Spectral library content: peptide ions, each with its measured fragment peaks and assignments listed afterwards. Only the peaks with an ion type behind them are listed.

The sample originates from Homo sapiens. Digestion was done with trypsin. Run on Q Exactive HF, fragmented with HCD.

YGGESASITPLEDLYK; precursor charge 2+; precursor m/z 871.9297
129.103   41 y1-H2O+
130.087   25 y1-NH3+
136.076   90 immonium Y
147.113   39 y1+
221.092   29 b2+
244.093   28 internal GGE
278.113   40 b3+
310.177   21 y2+
379.162   21 a4+
407.155   24 b4+
455.215   34 internal PLED
877.468   100 y7+
978.514   86 y8+
1091.597   31 y9+
1178.629   61 y10+
1249.667   30 y11+
1336.696   36 y12+
Conf.: 99%

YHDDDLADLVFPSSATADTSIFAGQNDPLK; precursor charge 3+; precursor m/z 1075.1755
120.081   33 immonium F
129.102   20 y1-H2O+
136.076   12 immonium Y
147.113   13 y1+
185.092   10 internal PS
301.129   14 b2+
343.162   13 internal PSSA
357.250   62 y3+
586.321   17 y5+
759.288   14 b6+
771.399   78 y7+
830.322   14 b7+
842.437   61 y8+
945.356   52 b8+
960.475   18 y19++
989.505   87 y9+
1058.448   61 b9+
1102.582   41 y10+
1139.487   11 b10-H2O+
1157.513   100 b10+
1189.625   26 y11+
1290.668   20 y12+
1304.580   67 b11+
1405.694   22 y13+
1476.748   15 y14+
1577.791   12 y15+
Conf.: 99%